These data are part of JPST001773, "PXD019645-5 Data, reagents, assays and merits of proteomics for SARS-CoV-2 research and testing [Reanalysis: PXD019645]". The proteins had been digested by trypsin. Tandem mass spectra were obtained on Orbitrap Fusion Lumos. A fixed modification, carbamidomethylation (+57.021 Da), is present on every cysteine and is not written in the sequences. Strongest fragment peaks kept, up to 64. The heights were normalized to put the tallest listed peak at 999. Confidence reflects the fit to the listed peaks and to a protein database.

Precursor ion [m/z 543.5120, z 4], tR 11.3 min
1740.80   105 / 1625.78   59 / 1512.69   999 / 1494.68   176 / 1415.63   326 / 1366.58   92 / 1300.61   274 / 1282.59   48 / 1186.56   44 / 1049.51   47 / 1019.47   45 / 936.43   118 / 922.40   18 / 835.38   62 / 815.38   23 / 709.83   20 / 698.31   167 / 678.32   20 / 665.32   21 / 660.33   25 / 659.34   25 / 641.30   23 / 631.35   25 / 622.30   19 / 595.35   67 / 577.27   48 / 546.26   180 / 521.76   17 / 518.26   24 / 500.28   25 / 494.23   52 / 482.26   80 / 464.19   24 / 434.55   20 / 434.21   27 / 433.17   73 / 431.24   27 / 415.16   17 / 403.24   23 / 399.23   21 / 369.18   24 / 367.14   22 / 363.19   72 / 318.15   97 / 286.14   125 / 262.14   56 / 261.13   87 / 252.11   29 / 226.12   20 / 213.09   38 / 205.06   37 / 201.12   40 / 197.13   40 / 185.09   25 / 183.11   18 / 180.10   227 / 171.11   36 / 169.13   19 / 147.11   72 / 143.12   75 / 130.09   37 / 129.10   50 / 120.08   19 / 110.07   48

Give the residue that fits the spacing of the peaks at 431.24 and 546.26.
The residue matching the gap of 115.02 is aspartate (D), residue mass 115.03.

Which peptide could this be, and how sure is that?
IM[Oxidation]GLDLPDGGHLTHGFMTDK (99%)

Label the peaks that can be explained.
1512.69 is y14, 1415.63 is y13, 1300.61 is y12, 546.26 is b5, 1494.68 is y14-H2O, 698.31 is y6, 286.14 is int. GLD, 936.43 is y8, 1740.80 is y16, 318.15 is b3, 261.13 is b2, 482.26 is b5-CH4SO, 143.12 is int. GL-CO, 433.17 is int. M[Oxidation]GLD, 147.11 is y1, 363.19 is y3, 595.35 is b6-CH4SO, 835.38 is y7, 1625.78 is y15, 262.14 is y2, 494.23 is y4, 129.10 is y1-H2O, 1282.59 is y12-H2O, 110.07 is imm. H, 577.27 is int. PDGGHL, 1049.51 is y9, 1186.56 is y10, 197.13 is b2-CH4SO, 213.09 is int. PD, 130.09 is y1-NH3, 205.06 is int. M[Oxidation]G, 171.11 is int. GL, 252.11 is int. GGH, 434.21 is y12^3, 431.24 is b4, 659.34 is b6, 631.35 is a6, 185.09 is int. PD-CO, 464.19 is int. PDGGH, 518.26 is a5, 403.24 is a4, 367.14 is int. DGGH, 399.23 is int. GLDL, 622.30 is y11^2, 120.08 is imm. F

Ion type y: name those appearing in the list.
y1, y2, y3, y4, y6, y7, y8, y9, y10, y11, y12, y13, y14, y15 and y16.

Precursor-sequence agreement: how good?
The theoretical m/z is 543.5120, which gives an error of +0.1 ppm.

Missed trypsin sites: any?
Missed sites: 0.

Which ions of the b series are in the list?
b2, b3, b4, b5 and b6.